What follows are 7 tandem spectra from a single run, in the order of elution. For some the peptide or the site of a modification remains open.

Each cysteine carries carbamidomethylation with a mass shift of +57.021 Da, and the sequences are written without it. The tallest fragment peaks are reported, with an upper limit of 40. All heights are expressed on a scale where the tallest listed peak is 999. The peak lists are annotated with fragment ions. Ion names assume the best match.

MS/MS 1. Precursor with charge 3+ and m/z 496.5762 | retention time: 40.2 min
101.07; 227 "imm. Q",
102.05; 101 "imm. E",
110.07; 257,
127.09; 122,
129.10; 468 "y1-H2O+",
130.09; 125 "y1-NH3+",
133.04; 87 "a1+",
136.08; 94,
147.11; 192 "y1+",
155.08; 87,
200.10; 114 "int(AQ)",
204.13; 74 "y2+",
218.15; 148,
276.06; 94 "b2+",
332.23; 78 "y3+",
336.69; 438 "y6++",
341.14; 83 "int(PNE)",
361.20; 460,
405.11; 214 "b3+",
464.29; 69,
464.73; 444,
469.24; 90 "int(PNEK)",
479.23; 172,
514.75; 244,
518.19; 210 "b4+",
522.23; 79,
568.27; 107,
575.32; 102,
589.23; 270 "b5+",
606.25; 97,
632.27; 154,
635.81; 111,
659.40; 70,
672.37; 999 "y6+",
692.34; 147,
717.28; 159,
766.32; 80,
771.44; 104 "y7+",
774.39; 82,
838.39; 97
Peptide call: CDELAQVPNEKGK (confident)
Share of listed intensity explained: 54%

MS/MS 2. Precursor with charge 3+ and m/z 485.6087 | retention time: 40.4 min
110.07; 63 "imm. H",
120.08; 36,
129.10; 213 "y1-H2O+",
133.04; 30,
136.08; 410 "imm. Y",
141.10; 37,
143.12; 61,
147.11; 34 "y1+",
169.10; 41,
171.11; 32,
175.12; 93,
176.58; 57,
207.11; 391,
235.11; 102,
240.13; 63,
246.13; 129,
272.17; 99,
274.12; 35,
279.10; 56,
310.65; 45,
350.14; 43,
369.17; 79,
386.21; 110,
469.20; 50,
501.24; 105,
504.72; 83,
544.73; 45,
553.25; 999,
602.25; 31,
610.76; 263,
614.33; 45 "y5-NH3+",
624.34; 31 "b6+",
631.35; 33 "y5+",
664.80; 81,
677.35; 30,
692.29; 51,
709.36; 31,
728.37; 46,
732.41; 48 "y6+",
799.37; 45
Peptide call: IKNNPGVTYALHK (fairly confident)
Share of listed intensity explained: 21%

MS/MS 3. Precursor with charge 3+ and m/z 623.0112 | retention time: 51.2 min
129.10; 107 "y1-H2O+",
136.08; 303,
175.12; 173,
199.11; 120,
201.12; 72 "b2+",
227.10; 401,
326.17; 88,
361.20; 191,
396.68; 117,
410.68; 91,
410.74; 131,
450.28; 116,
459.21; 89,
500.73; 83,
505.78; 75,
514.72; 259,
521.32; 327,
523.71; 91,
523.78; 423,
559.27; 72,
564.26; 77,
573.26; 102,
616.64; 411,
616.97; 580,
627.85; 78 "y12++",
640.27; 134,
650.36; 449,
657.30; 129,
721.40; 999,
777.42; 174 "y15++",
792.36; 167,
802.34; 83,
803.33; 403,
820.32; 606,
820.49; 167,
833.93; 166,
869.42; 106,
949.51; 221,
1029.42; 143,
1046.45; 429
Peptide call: VTIAEVTDGTGAVKHQIK (tentative)
Apparently also in the isolation window: QADREGYPEVAEAFKR (3+), giving y1+ 175.12, y3+ 450.28, y4+ 521.32, y5+ 650.36, b6+ 657.30, y6+ 721.40, y8+ 949.51

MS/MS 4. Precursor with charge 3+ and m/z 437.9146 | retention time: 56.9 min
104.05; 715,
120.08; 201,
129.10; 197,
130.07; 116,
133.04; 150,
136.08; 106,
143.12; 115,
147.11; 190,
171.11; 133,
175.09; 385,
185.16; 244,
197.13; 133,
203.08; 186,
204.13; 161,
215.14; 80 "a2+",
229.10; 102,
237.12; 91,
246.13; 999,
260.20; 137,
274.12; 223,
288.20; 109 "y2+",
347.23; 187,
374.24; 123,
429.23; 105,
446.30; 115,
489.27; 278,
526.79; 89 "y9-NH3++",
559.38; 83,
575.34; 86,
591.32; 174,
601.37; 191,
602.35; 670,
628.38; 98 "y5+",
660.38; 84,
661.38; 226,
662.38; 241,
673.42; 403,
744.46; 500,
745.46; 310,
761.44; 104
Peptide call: EIQAELPKDLR (tentative) / LGGSLYQVYAIK (doubtful)
More than one peptide fits the precursor and some of the fragments.

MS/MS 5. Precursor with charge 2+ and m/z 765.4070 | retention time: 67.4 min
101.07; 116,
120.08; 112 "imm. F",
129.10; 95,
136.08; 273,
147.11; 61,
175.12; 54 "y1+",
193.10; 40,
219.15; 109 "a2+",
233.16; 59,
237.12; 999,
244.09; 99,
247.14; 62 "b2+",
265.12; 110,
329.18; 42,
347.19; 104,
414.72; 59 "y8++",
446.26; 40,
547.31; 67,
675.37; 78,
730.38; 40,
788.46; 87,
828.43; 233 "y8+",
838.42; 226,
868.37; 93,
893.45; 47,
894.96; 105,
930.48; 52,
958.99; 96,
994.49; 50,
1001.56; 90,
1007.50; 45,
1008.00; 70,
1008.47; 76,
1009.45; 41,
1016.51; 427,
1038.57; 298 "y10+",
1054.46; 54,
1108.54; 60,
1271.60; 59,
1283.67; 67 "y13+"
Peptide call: FVGSTPLPGALNNSR (fairly confident)
Share of listed intensity explained: 20%

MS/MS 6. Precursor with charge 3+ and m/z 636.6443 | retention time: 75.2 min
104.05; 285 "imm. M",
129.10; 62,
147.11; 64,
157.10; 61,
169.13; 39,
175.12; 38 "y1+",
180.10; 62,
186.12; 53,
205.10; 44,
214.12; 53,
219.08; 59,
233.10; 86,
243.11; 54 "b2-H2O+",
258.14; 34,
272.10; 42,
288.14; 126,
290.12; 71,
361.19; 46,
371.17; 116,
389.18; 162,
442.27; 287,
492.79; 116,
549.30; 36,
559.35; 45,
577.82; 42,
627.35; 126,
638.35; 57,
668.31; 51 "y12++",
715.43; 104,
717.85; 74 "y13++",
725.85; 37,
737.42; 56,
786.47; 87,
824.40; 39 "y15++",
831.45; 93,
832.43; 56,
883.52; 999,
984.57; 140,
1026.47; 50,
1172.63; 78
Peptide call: LM(+15.99)NVVGDSIDGMKELDR (fairly confident)
Share of listed intensity explained: 13%
Protein match: ATP synthase subunit beta (atpD, A0A412XRD9)
Location: 95-111
Apparently also in the isolation window: VGMTPAGVAELVK (2+), giving y1+ 147.11, b2+ 157.10, b3+ 288.14, b4+ 389.18, y5+ 559.35, y7+ 715.43, y8+ 786.47, y9+ 883.52, y10+ 984.57, y12+ 1172.63

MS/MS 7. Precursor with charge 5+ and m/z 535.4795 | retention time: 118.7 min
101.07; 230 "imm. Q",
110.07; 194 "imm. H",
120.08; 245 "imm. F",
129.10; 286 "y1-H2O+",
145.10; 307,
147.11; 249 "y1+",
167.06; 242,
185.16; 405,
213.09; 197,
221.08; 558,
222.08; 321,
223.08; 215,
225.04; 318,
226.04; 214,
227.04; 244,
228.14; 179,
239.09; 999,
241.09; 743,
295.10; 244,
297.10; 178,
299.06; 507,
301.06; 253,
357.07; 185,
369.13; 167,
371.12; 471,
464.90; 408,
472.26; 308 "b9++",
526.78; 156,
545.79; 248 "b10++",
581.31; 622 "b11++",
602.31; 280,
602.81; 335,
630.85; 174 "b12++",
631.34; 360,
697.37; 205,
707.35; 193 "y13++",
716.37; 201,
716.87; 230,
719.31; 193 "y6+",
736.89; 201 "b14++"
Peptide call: KGEGIHHIAFAVPDVQAALNEAEEK (fairly confident)
Share of listed intensity explained: 26%
Protein match: Methylmalonyl-CoA epimerase (mce, A0A4S2ERF3)
Location: 73-97

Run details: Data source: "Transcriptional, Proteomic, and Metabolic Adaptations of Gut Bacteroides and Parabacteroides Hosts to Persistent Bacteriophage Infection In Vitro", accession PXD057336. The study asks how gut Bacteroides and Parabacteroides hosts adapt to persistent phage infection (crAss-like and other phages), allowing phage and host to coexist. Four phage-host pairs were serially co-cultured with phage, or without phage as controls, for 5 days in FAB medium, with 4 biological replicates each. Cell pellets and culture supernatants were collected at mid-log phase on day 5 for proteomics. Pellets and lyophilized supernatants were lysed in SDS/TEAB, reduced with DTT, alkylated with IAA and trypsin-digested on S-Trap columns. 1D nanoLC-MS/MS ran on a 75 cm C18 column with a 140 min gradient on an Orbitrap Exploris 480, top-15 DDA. The sample was digested using trypsin. MS2 spectra: HCD, acquired on Orbitrap Exploris 480.